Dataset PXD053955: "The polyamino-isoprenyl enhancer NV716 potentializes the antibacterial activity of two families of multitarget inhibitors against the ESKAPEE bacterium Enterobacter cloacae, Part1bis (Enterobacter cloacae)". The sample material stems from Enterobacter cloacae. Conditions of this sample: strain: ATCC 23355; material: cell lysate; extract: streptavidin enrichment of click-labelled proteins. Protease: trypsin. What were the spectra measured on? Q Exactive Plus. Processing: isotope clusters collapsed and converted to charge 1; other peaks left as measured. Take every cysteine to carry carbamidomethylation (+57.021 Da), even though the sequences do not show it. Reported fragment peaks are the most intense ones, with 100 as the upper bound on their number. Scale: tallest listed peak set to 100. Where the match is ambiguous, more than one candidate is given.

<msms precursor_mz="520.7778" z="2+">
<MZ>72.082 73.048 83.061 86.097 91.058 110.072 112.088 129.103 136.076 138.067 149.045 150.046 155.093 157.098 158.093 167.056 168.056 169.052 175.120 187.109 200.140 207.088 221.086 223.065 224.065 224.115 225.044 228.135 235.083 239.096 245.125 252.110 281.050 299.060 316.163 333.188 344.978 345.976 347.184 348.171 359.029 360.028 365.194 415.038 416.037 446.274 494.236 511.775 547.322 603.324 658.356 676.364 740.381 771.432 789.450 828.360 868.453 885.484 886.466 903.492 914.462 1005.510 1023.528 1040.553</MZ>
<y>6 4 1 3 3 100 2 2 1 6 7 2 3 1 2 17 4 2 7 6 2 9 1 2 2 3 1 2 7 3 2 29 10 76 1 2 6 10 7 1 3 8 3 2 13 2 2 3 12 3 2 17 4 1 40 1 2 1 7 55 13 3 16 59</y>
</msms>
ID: HNLETLASR
How sure: very strong
Other candidates: none in contention
Chemical formula: C43H73N15O15; Calculated monoisotopic mass: 1039.5411 Da; Explained intensity: 59%; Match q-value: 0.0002; Protein match: Coenzyme A biosynthesis bifunctional protein CoaBC (coaBC, A0A6S5JNQ4); Organism: Enterobacter cloacae; Observed mass: 1039.541 Da; Order not shown by the fragments: A7-S8
Peaks accounted for:
175.120: y(1)
333.188: y(3)
446.274: y(4)
547.322: y(5)
676.364: y(6)
789.450: y(7)
903.492: y(8)
252.110: b(2)
365.194: b(3)
494.236: b(4)
158.093: y(1)-NH3
245.125: y(2)-NH3
316.163: y(3)-NH3
658.356: y(6)-H2O
771.432: y(7)-H2O
885.484: y(8)-H2O
886.466: y(8)-NH3
235.083: b(2)-NH3
347.184: b(3)-H2O
348.171: b(3)-NH3
224.115: a(2)
511.775: p-H2O²⁺
1040.553: p
200.140: internal NL-CO
228.135: internal NL
86.097: L/I immonium
110.072: H immonium
112.088: R-NH3 immonium